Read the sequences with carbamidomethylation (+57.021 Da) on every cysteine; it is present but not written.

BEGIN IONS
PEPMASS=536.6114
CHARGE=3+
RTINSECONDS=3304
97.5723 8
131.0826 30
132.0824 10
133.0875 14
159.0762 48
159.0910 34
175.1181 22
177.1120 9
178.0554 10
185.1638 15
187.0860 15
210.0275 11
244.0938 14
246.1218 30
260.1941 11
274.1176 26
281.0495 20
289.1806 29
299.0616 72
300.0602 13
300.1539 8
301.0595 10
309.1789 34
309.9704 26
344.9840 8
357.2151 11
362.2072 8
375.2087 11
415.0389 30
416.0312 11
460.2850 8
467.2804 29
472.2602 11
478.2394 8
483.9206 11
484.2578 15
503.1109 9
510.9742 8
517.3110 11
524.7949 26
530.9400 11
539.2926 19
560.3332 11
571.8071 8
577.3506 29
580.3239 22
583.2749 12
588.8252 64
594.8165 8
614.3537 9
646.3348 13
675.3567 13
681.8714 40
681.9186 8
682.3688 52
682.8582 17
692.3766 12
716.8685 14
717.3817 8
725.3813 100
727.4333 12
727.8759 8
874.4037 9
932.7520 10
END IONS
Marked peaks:
y1 175.1181
y4 577.3506
y4^2 289.1806
y5 692.3766
y7^2 467.2804
y8^2 524.7949
y9^2 588.8252
y10^2 681.8714
y11^2 725.3813
y11^3 483.9206
b2 159.0762
y4-NH3 560.3332
y5-NH3 675.3567
y11-NH3^2 716.8685
a2 131.0826
p-NH3^3 530.9400
internal-QD 244.0938
internal-SW-CO 246.1218
internal-SW 274.1176
Imm-W 159.0910
y11^3 13C 484.2578
y10^2 13C 682.3688
ID: SASWQDLKDFVRR
Confidence: 99%
Runners-up: nothing close
Formula: C71H110N22O21 | Calculated monoisotopic mass: 1606.8216 Da | Error: -5.7 ppm | From protein: RRM domain-containing protein (CHLRE_06g278239v5, A8J8W6) | Location: 143-155 | Precursor neutral mass: 1606.812 Da | Order not fixed by the main ion series: S1-A2, L7-K8, F10-R12

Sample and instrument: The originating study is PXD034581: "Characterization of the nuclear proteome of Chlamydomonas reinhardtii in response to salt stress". The specimen is from Chlamydomonas reinhardtii. Recorded for this sample: strain: CC-503 cw92 mt+; material: cells; extract: nuclear proteins; medium: TAP medium; time: 24 h. The peptides come from proteins digested with trypsin. Run on maXis.